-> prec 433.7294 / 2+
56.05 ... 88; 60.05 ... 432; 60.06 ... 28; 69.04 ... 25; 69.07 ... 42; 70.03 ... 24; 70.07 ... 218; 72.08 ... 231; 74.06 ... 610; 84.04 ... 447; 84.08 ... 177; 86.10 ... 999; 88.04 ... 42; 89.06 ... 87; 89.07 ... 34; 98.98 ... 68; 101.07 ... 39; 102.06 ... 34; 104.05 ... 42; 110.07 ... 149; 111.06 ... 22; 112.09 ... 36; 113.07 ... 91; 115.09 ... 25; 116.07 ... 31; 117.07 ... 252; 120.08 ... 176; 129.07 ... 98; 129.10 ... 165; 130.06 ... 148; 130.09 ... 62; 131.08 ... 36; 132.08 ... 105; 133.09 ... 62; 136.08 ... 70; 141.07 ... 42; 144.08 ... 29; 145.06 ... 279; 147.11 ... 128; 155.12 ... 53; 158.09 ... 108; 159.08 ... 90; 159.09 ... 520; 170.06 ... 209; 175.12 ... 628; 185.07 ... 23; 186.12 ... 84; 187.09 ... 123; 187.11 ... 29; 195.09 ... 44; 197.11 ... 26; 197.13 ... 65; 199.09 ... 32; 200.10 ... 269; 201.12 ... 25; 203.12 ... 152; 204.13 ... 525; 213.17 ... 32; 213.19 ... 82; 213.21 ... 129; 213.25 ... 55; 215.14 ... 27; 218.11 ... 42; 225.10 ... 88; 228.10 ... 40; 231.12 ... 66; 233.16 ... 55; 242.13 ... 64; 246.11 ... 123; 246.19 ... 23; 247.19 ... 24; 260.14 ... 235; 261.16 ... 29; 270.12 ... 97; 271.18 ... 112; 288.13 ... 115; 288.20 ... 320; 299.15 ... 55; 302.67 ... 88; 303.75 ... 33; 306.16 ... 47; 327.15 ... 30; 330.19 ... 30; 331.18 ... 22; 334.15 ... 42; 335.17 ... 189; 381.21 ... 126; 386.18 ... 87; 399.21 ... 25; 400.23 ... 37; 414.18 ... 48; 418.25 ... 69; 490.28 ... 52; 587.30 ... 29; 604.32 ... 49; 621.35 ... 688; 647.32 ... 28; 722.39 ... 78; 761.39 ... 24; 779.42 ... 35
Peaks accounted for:
86.10	immonium L/I
621.35	y4
175.12	y1
74.06	immonium T
159.09	immonium W
60.05	a1
288.20	y2
145.06	b2
117.07	a2
260.14	internal TW-CO
120.08	immonium F
381.21	y6-H2O^2+
246.11	b3
288.13	internal TW
271.18	y2-NH3
158.09	y1-NH3
270.12	internal TW-H2O
159.08	internal GT
302.67	y4-NH3^2+
722.39	y5
418.25	y3-NH3
233.16	internal FL-CO
604.32	y4-NH3
414.18	b4-H2O
306.16	internal WF-CO
218.11	a3
334.15	internal WF
141.07	internal GT-H2O
228.10	b3-H2O
112.09	immonium R-NH3
131.08	internal GT-CO
779.42	y6
261.16	internal FL
Candidate: SGTWFLR
Estimated probability: 95%
Mass error: -0.4 ppm
Bond coverage: 5 of 6
Neutral mass: 865.444 Da
Specificity: one end was not made by the enzyme
Residues whose order the peaks leave open: W4-F5

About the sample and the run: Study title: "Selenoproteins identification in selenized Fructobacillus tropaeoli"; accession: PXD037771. Species of origin: Fructobacillus tropaeoli. Sample details: strain: CRL 2034; material: cell-free extract; medium: MRSf; time: 24 h growth; extract: size-exclusion chromatography selenium peak fraction, trypsin digest. The sample was digested using trypsin. Fragment spectra were generated by HCD and measured on Q Exactive HF.